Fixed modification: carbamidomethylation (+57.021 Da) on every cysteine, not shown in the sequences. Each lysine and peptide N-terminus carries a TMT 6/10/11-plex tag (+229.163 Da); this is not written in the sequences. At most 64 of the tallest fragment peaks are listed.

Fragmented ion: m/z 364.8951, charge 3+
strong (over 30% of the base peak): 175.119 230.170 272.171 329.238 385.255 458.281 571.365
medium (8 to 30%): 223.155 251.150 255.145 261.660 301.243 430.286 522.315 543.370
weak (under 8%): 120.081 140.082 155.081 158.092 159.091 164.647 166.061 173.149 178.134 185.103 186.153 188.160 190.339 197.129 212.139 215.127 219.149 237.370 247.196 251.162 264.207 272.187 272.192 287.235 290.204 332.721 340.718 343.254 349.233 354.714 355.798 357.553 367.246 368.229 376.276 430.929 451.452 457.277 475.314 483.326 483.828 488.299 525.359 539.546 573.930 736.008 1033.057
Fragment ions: 158.092 y1-NH3+, 175.119 y1+, 223.155 IH-CO internal, 230.170 tag ion, 251.150 IH internal, 255.145 y2-NH3+, 261.660 y4++, 272.171 y2+, 301.243 a1+, 329.238 b1+, 354.714 b4++, 367.246 y3-H2O+, 368.229 y3-NH3+, 385.255 y3+, 430.286 a2+, 458.281 b2+, 522.315 y4+, 543.370 a3+, 571.365 b3+
Potential peptides: {"VEIHLPR": "99%"}
Mods: only the fixed ones
Formula: C47[13C]4H86N13[15N]O12
Precursor mass error: -1.8 ppm
Backbone bonds with an ion: 6 of 6
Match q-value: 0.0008
Protein: Phosphorylase b kinase regulatory subunit alpha, skeletal muscle isoform (PHKA1, P46020)
Position in protein: 749-755
Organism: Homo sapiens
Residues whose order the peaks leave open: none

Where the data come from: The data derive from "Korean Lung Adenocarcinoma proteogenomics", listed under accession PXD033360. The biological source of the sample is Homo sapiens. Sample conditions: material: lung tissue; clinical group: never-smoker lung adenocarcinoma without EGFR or ALK alteration; extract: tryptic peptides, high-pH reversed-phase fraction, global proteome; fraction: 23. Peptides were generated by digestion with trypsin. The spectra come from Q Exactive, and fragmentation was by HCD.